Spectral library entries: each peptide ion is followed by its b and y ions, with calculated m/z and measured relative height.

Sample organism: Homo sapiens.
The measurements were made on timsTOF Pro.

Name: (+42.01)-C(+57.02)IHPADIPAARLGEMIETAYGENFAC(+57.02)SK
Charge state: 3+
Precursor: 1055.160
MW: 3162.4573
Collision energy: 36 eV
m/z	intensity	assignment
688.793	38	y12++
707.867	61	b13++
736.308	62	b6
772.388	49	b14++
810.855	62	y14++
894.450	61	b16++
903.887	100	y16++
1017.482	100	b9
1214.585	50	y22++
1376.579	56	y12
1509.183	56	b27++

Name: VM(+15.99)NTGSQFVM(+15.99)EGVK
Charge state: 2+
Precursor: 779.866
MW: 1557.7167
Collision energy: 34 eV
m/z	intensity	assignment
247.111	42	b2
303.203	20	y3
361.154	20	b3
432.245	38	y4
462.202	18	b4
519.223	30	b5
579.281	100	y5
606.255	23	b6
678.349	19	y6
734.314	16	b7
825.417	13	y7
881.382	30	b8
953.476	30	y8
1040.508	11	y9
1097.530	26	y10
1198.577	13	y11
1312.620	34	y12

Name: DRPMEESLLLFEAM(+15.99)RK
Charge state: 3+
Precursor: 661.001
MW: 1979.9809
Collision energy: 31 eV
m/z	intensity	assignment
399.202	79	y6++
450.249	39	y3
455.744	76	y7++
500.229	26	b4
512.286	54	y8++
521.286	60	y4
568.828	94	y9++
629.271	100	b5
650.329	66	y5
758.314	57	b6
797.397	53	y6
845.346	45	b7
910.482	44	y7
958.430	76	b8
1071.514	48	b9
1184.598	39	b10

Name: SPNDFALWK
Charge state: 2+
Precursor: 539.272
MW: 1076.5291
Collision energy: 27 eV
m/z	intensity	assignment
299.135	56	b3
333.192	44	y2
414.162	100	b4
446.276	53	y3
517.313	64	y4
561.230	56	b5
632.267	20	b6
664.382	54	y5
745.352	37	b7
779.409	33	y6
893.452	63	y7
931.431	46	b8
990.504	53	y8

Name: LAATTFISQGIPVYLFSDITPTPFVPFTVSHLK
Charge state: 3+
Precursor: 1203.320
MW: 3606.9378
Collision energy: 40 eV
m/z	intensity	assignment
256.166	100	b3
357.213	98	b4
458.261	71	b5
605.329	74	b6
636.361	89	y11++
718.413	88	b7
735.411	63	y13++
805.445	43	b8
899.991	70	y16++
943.507	97	y17++
1103.609	59	b11
1204.649	100	y21++
1253.175	75	y22++
1271.715	41	y11
1338.228	34	y24++

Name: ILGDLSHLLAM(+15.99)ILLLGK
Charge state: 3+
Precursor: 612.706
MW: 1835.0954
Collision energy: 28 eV
m/z	intensity	assignment
430.302	88	y4
543.386	21	y5
619.389	100	y11++
736.399	25	b7
805.471	86	y15++
862.013	61	y16++